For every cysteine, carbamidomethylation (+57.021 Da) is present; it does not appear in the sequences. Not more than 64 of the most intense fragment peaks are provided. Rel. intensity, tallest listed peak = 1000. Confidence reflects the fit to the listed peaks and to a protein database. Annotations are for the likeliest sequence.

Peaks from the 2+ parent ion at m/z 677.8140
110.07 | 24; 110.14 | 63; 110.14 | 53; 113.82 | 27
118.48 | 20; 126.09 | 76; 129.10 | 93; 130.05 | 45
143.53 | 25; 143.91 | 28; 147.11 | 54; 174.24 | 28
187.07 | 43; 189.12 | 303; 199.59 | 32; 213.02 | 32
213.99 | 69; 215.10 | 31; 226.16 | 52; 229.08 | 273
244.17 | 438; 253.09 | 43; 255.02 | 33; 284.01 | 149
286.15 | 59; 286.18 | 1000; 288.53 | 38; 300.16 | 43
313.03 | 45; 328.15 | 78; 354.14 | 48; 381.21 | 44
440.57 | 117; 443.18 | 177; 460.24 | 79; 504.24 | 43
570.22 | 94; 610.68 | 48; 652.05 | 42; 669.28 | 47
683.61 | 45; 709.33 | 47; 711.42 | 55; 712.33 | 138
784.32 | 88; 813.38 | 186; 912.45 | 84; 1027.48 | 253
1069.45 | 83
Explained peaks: y1 +K at 147.11, y2 +P at 244.17, y4 +SE at 460.24, y6 +HD at 712.33, y7 +T at 813.38, y8 +V at 912.45, y9 +D at 1027.48, b2 +(+42.01)-GE at 229.08, b3 +V at 328.15, b4 +D at 443.18, y1-H2O at 129.10, y2-H2O at 226.16, a3 at 300.16, internal THD at 354.14, imm H at 110.07
Match: (+42.01)-GEVDVTHDSEPK
Confidence: near certain, 99%
Chemical formula: C56H87N15O24
Theoretical neutral mass: 1353.6048 Da
Mass error: +6.3 ppm
Neutral mass: 1353.613 Da
Stretches of unproven order: G1-E2, H7-D8, S9-E10

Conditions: This one is from Homo sapiens. The protease used was trypsin. The technique used to fragment the peptides was HCD.